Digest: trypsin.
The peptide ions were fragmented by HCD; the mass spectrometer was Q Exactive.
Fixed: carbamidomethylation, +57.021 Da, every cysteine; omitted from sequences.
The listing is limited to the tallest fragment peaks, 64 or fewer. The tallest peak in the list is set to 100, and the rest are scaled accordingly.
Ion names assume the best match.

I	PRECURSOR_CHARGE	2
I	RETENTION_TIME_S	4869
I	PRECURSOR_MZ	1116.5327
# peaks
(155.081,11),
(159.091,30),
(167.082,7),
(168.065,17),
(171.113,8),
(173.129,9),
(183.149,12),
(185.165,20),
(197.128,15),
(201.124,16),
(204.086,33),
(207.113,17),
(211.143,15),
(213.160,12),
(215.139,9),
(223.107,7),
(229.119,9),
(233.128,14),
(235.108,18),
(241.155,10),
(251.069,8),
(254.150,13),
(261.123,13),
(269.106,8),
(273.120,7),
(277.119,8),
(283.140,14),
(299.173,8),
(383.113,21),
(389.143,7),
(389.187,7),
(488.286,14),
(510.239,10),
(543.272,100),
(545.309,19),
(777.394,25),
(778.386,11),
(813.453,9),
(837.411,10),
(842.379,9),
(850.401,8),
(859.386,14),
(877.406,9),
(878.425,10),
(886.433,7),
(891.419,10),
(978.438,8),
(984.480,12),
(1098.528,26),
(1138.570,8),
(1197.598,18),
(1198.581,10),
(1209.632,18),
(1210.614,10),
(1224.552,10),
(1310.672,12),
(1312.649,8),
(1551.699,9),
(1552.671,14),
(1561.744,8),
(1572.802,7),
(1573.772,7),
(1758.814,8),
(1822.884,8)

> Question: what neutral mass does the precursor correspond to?
Evaluating 2 × (m/z − 1.00728) gives 2231.051 Da.

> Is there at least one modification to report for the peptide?
Negative.

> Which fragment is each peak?
488.29 y(4), 545.31 y(5), 837.41 y(7), 984.48 y(8), 1098.53 y(9), 1197.60 y(10), 1310.67 y(11), 1572.80 y(13), 1758.81 y(15), 213.16 b(2), 778.39 y(13)-NH3^2, 185.17 a(2)

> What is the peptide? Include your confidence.
IVTCGEDFLVNFYEGPPFK
Confidence: 0.99
Alternative assignments: none

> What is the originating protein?
Actin-interacting protein 1-2 (AIP1-2, Q9LV35, Arabidopsis thaliana), residues 160 to 178 (not unique: other genes encoding it, 1).

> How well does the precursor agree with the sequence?
Referenced to the computed m/z of 1116.5377, the error is -4.5 ppm.

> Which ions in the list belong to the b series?
b2.

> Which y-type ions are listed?
y4, y5, y7, y8, y9, y10, y11, y13 and y15.